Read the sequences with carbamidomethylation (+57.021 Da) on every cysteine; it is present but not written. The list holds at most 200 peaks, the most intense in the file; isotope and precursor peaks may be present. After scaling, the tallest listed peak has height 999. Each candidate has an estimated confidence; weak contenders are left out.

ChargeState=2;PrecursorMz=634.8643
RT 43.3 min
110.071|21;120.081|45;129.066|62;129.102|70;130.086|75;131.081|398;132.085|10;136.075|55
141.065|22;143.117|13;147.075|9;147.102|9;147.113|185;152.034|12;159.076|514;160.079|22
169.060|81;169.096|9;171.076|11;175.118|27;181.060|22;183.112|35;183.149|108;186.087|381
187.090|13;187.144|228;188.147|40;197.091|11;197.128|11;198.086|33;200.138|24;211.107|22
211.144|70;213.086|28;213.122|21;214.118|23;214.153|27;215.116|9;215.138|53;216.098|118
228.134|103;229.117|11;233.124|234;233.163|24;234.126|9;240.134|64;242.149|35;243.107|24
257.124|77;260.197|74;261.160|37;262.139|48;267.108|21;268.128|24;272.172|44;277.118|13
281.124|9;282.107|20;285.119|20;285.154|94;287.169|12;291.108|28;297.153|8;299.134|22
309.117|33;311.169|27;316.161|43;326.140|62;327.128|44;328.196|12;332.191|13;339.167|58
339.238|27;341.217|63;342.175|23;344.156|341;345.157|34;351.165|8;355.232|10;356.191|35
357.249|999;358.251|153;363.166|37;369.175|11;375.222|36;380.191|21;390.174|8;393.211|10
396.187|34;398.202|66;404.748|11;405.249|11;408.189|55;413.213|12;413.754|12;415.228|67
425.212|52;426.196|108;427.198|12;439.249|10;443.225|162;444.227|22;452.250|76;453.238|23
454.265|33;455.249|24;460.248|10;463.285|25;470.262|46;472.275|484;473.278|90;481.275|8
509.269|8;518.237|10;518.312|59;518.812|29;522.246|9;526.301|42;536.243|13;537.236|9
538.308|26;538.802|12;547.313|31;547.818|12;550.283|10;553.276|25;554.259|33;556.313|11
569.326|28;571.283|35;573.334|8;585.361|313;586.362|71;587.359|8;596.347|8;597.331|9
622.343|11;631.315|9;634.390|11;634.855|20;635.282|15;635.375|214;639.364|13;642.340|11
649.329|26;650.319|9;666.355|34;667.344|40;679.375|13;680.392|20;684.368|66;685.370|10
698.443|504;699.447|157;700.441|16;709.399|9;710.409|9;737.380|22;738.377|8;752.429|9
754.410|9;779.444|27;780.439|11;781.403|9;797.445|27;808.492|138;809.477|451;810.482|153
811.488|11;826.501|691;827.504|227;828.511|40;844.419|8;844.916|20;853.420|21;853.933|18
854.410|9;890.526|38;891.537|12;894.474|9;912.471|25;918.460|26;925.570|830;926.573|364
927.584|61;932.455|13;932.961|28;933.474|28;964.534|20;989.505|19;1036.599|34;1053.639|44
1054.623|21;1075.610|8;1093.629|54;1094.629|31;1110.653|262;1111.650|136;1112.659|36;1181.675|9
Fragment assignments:
y1+ 147.113
y2+ 260.197
y3+ 357.249
y4+ 472.275
y5+ 585.361
y6+ 698.443
y7+ 826.501
y7++ 413.754
y8+ 925.570
y8++ 463.285
y10+ 1110.653
b2+ 159.076
b3+ 216.098
b4+ 344.156
b5+ 443.225
b6+ 571.283
b7+ 684.368
b8+ 797.445
b9+ 912.471
y1-H2O+ 129.102
y1-NH3+ 130.086
y3-H2O+ 339.238
y4-H2O+ 454.265
y4-NH3+ 455.249
y7-H2O+ 808.492
y7-NH3+ 809.477
y7-H2O++ 404.748
y9-NH3+ 1036.599
y9-H2O++ 518.312
y10-NH3+ 1093.629
y10-NH3++ 547.313
b2-H2O+ 141.065
b3-H2O+ 198.086
b4-NH3+ 327.128
b5-H2O+ 425.212
b5-NH3+ 426.196
b6-H2O+ 553.276
b6-NH3+ 554.259
b7-H2O+ 666.355
b7-NH3+ 667.344
b8-H2O+ 779.444
b9-H2O+ 894.474
a2+ 131.081
a4+ 316.161
a5+ 415.228
int AG 129.066
int PI-CO 183.149
int GQ 186.087
int QV-CO 200.138
int PI 211.144
int DP 213.086
int QL-CO 214.153
int QV 228.134
int ID 229.117
int QL 242.149
int AGQ 257.124
int GQV 285.154
int VQL 341.217
int QLI 355.232
int QVQ 356.191
int GQVQ 413.213
int QLID 470.262
a2+ 13C 132.085
b2+ 13C 160.079
int GQ 13C 187.090
b4+ 13C 345.157
y3+ 13C 358.251
y7-H2O++ 13C 405.249
b5-NH3+ 13C 427.198
b5+ 13C 444.227
y4+ 13C 473.278
y9-H2O++ 13C 518.812
y10-NH3++ 13C 547.818
y5+ 13C 586.362
b7+ 13C 685.370
y6+ 13C 699.447
y7-NH3+ 13C 810.482
y7-NH3+ 13C2 811.488
y7+ 13C 827.504
y7+ 13C2 828.511
y8+ 13C 926.573
y8+ 13C2 927.584
y10-NH3+ 13C 1094.629
y10+ 13C 1111.650
y10+ 13C2 1112.659
Peptide candidates: {"SAGQVQLIDPIK": "high"}
PTMs: none
Formula: C56H97N15O18
Monoisotopic mass: 1267.7136 Da
Precursor mass error: +0.4 ppm
Matched intensity: 77%
Bonds covered: 10 of 11
Neutral mass: 1267.714 Da

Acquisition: Derived from Homo sapiens. Acquired with HCD fragmentation.